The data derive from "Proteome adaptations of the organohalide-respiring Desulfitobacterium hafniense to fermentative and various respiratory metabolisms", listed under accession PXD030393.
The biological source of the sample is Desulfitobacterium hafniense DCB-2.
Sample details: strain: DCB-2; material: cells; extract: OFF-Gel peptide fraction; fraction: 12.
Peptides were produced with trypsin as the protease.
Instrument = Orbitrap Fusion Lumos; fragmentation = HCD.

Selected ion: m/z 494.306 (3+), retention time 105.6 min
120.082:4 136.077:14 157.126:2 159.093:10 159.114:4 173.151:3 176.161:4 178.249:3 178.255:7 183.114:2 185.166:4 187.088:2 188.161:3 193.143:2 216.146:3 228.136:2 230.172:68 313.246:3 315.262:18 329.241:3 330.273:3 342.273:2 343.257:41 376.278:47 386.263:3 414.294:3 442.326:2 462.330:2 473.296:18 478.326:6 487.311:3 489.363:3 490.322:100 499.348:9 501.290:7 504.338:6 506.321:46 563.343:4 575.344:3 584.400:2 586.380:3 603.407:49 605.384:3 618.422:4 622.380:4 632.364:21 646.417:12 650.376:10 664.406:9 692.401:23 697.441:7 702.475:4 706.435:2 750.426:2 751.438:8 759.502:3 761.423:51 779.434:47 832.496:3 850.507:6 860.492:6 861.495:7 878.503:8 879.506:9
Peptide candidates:
* [TMT6plex]-IYWSVLNK[TMT6plex] (99%)
Modified residues: a TMT 6/10/11-plex tag on the N-terminus and a TMT 6/10/11-plex tag on K8
Calculated mass: 1479.8855 Da
Share of listed intensity explained: 76%
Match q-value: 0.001
Protein match: CTP synthase (pyrG, Q24MK9)
Location: 94-101
Measured neutral mass: 1479.896 Da
Fragment annotation: 376.278 -> y1, 490.322 -> y2, 603.407 -> y3, 702.475 -> y4, 343.257 -> b1, 506.321 -> b2, 692.401 -> b3, 779.434 -> b4, 878.503 -> b5, 473.296 -> y2-NH3, 586.380 -> y3-NH3, 761.423 -> b4-H2O, 860.492 -> b5-H2O, 315.262 -> a1, 478.326 -> a2, 664.406 -> a3, 751.438 -> a4, 850.507 -> a5, 228.136 -> internal LN, 136.077 -> imm. Y, 159.093 -> imm. W, 230.172 -> intact tag, 861.495 -> b5-H2O M+1